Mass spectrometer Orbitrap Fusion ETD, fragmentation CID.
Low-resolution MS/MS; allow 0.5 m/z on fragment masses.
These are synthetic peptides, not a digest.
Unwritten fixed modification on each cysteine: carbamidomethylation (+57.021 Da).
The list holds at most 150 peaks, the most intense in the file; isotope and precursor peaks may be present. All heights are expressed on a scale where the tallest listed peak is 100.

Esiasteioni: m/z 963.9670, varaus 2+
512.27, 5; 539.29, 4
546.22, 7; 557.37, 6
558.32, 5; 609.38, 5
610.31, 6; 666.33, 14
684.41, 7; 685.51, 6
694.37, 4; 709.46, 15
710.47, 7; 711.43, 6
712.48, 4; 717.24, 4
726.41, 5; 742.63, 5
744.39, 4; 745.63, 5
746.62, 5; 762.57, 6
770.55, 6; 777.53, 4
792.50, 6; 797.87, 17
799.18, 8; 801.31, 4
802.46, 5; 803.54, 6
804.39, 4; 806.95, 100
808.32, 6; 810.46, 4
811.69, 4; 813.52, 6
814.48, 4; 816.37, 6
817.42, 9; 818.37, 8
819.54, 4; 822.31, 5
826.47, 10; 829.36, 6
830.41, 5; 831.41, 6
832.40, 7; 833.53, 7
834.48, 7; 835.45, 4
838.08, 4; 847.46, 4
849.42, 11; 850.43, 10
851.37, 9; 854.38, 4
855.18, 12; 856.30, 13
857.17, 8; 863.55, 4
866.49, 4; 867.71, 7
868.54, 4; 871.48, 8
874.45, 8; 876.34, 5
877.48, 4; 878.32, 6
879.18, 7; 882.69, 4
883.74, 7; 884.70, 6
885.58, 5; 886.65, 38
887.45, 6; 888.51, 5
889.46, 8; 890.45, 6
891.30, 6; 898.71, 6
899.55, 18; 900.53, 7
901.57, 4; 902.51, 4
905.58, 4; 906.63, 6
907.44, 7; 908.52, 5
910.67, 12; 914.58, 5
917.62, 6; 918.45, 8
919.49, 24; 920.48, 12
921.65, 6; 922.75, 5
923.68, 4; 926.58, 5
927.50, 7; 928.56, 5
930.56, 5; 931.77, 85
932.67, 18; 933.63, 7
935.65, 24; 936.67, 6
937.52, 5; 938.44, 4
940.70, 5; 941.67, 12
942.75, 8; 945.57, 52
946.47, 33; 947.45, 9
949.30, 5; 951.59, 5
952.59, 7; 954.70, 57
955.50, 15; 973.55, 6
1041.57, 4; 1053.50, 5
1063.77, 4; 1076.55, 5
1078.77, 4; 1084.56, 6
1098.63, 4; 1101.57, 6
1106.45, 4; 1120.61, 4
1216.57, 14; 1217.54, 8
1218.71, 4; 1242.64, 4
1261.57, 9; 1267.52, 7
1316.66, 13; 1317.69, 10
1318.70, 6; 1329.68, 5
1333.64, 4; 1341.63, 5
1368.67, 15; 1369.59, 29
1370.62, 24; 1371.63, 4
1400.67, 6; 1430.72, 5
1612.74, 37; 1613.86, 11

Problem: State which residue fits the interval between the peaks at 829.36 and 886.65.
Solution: A difference of 57.29 is observed; it matches glycine (G), residue mass 57.02.

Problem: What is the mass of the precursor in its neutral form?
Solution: Neutral mass = 2 × (m/z − 1.00728) = 1925.919 Da.

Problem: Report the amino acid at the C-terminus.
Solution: That is alanine (A).

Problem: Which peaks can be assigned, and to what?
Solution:
- y_5, 512.27
- y_6 +P, 609.38
- y_7 +G, 666.33
- y_8 +Y, 829.36
- y_9 +G, 886.65
- y_10 +S, 973.55
- y_11 +Q, 1101.57
- y_12 +D, 1216.57
- y_13 +L, 1329.68
- y_14 +A, 1400.67
- y_16 +PD, 1612.74
- y_16(2+), 806.95
- b_9, 826.47
- b_11 +QS, 1041.57
- b_13 +GY, 1261.57
- b_19(2+), 919.49
- y_11-17, 1084.56
- y_16-18(2+), 797.87
- b_9-18, 808.32
- parent-18(2+), 954.70
- y_12+i, 1217.54
- y_16+i, 1613.86

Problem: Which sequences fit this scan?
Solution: SGAVPDALDQSGYGPLHTAA [firm, 99%]

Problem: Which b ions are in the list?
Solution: b9, b11, b13 and b19.

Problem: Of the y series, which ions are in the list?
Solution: y5, y6, y7, y8, y9, y10, y11, y12, y13, y14 and y16.

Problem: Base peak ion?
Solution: The m/z 806.95 peak is y_16(2+), meaning the last 16 residues (PDALDQSGYGPLHTAA), charge 2+.

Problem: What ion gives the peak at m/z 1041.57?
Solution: The signal at m/z 1041.57 is annotated b_11: the first 11 residues (SGAVPDALDQS), charge 1+.